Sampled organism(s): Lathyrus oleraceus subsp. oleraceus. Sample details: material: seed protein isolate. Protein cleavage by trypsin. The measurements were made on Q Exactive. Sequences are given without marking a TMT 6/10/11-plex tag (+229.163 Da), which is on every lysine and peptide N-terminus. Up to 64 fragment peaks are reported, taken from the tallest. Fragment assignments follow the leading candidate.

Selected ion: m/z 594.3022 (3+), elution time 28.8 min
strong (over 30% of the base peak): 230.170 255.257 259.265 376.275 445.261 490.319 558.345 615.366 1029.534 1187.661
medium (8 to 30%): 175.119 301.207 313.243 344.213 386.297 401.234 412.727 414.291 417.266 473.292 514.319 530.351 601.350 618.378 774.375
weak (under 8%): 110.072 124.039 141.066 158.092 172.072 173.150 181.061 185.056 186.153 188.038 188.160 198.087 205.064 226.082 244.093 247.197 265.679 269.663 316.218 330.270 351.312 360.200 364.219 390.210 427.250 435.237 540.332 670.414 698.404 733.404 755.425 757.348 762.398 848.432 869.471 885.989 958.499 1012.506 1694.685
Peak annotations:
y1	376.275
y2	490.319
y3	618.378
y4	733.404
y5	848.432
b1	344.213
b2	445.261
b3	558.345
b4	615.366
b5	762.398
y2-NH3	473.292
y3-NH3	601.350
b2-H2O	427.250
b3-H2O	540.332
b5-CH4SO	698.404
b6-CH4SO	755.425
b7-CH4SO	869.471
a1	316.218
a2	417.266
a3	530.351
int GN	172.072
int GM[Oxidation]	205.064
int DQ	244.093
whole tag	230.170
Proposed sequence: NTLGM[Oxidation]GNDDQNK - very high
Mods: oxidation on M5; Calculated mass: 1779.8827 Da; Mass error: +1.2 ppm; Share of listed intensity explained: 56%; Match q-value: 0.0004; Taxon: Pisum sativum; Observed mass: 1779.885 Da; Order taken from the database: G6-N7